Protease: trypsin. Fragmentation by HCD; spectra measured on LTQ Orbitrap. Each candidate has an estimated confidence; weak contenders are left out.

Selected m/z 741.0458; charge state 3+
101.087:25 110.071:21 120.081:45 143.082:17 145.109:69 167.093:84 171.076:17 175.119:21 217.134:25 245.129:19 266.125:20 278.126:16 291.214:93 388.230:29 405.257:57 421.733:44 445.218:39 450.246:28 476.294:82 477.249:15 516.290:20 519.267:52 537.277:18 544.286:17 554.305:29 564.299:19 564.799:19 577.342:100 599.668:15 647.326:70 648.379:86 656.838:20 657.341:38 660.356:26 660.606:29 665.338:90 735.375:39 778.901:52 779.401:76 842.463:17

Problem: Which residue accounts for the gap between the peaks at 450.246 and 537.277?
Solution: The distance between the peaks is 87.031, which fits the residue mass of serine (S), 87.032.

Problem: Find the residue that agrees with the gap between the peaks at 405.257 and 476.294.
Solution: Measured gap 71.037 versus residue mass 71.037: a match to alanine (A).

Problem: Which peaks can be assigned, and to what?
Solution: y1 = 291.21, y2 = 405.26, y3 = 476.29, y4 = 577.34, y5 = 648.38, y6 = 842.46, y6++ = 421.73, y9++ = 564.30, y11++ = 656.84, y13++ = 778.90, b3 = 450.25, b4 = 537.28, b5 = 665.34, y2-NH3 = 388.23, y7-H2O++ = 477.25, b4-H2O = 519.27, b5-H2O = 647.33, prec-NH3+++ = 735.38, internal PF-CO = 217.13, internal PF = 245.13, internal H[Carbamidomethyl]A = 266.13, Imm-H = 110.07, Imm-F = 120.08, cleaved tag = 145.11, y9++ M+1 = 564.80, y13++ M+1 = 779.40

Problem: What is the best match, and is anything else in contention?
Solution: [iTRAQ4plex]-FTGSQPFGQGVEH[Carbamidomethyl]ATANK[iTRAQ4plex], strong

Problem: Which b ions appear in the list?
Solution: b3, b4 and b5.

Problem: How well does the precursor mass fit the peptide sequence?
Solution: The m/z should be 741.0462 in theory, so the error is -0.5 ppm.

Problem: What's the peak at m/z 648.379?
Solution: The peak at m/z 648.379 is the ion y5, which here means the last 5 residues (ATANK), charge 1+.